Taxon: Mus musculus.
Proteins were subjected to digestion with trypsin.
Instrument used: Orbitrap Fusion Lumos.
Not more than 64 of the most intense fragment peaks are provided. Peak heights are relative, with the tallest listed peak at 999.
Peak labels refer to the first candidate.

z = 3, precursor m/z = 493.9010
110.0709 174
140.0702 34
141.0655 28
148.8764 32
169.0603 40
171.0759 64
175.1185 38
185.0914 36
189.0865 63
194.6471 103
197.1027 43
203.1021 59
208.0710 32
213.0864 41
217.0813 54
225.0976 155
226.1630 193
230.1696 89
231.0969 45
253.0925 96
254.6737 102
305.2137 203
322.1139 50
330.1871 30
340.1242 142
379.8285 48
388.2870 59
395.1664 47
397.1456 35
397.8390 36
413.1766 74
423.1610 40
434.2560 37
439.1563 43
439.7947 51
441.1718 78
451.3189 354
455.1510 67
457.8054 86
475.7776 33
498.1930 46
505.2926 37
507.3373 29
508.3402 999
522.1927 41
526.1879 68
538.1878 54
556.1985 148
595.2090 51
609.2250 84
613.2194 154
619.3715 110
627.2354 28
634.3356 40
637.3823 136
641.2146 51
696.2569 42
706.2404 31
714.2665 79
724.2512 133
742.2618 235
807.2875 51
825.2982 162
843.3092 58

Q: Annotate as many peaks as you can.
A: imm H = 110.0709, a2 = 189.0865, SH-CO internal = 197.1027, ET-CO internal = 203.1021, ET-H2O internal = 213.0864, b2 = 217.0813, SH internal = 225.0976, y1 2+ = 226.1630, ET internal = 231.0969, HD internal = 253.0925, y2 2+ = 254.6737, tag ion = 305.2137, DSH-H2O internal = 322.1139, DSH internal = 340.1242, SHDG internal = 397.1456, a4 = 413.1766, b4-H2O = 423.1610, HDGE internal = 439.1563, b4 = 441.1718, y1 = 451.3189, DSHD internal = 455.1510, y2 = 508.3402, b5-H2O = 538.1878, b5 = 556.1985, b6-H2O = 595.2090, b6 = 613.2194, y3-H2O = 619.3715, y3 = 637.3823, a7 = 714.2665, b7-H2O = 724.2512, b7 = 742.2618, b8-H2O = 825.2982, b8 = 843.3092

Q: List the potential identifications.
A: TDSHDGETEGK[TMTpro]
Estimated confidence: 0.99
Runners-up: -

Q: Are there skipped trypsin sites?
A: There are none.